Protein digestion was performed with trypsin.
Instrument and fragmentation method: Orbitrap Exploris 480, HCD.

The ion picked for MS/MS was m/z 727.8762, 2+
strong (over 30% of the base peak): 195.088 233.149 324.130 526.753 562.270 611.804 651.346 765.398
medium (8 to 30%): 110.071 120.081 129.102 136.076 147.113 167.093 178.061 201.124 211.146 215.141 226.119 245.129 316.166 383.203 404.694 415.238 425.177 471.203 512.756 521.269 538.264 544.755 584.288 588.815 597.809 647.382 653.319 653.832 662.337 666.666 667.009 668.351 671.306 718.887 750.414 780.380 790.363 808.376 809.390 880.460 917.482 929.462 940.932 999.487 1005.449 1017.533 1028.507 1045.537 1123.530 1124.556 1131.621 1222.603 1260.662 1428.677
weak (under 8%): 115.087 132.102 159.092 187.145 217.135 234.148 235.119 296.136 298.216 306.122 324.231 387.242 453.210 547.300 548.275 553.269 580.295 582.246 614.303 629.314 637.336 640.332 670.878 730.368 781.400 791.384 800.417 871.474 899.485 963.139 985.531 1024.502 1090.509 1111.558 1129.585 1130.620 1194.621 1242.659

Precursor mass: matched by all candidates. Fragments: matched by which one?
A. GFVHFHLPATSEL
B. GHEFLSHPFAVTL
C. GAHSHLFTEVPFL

B (GHEFLSHPFAVTL). Tally of matched b and y ions: 4 for A, 20 for B and 2 for C.

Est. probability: 0.99
Marked peaks:
Imm-H	110.07
Imm-F	120.08
y1	132.10
a2	167.09
b2	195.09
int(LS)	201.12
y2-18	215.14
int(PF-28)	217.14
y2	233.15
int(HP)	235.12
int(PF)	245.13
a3	296.14
b3-18	306.12
int(PFA)	316.17
b3	324.13
b7^2	404.69
int(PFAV)	415.24
b8^2	453.21
b4	471.20
b9^2	526.75
b10-18^2	553.27
b10^2	562.27
b5	584.29
b11^2	611.80
y6	647.38
b12-18^2	653.32
b12^2	662.34
b6	671.31
a7	780.38
b7-18	790.36
b7	808.38
y8	871.47
b10	1123.53
y10	1131.62
b11	1222.60
y11-18	1242.66
y11	1260.66